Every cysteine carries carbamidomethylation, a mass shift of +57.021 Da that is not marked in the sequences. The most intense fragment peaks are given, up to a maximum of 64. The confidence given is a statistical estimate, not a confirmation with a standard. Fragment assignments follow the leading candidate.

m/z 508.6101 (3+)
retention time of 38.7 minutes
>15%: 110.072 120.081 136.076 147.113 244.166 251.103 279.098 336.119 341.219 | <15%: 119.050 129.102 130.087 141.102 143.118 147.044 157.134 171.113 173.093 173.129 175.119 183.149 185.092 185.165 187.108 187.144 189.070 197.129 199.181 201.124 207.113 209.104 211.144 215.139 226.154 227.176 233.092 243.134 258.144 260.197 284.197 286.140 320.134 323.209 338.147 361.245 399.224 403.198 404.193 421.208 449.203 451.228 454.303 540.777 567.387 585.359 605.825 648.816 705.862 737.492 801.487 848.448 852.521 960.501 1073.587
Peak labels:
147.11  y1 +K
260.20  y2 +I
361.25  y3 +T
960.50  y8
1073.59  y9 +I
605.83  y10(2+) +H
705.86  y12(2+) +EA
243.13  b2 +IE
451.23  b4 +AH
129.10  y1-H2O
130.09  y1-NH3
585.36  y5-NH3
215.14  a2
110.07  Imm-H
Leading candidate: IEAHIENDQLTIK, 90%
Modifications: none; Elemental formula: C66H110N18O23; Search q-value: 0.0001; Residues the ladder does not order: E6-L10

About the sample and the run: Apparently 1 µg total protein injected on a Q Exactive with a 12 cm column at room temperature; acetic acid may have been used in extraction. The protein sample was treated with trypsin for digestion. Fragmentation was carried out by HCD.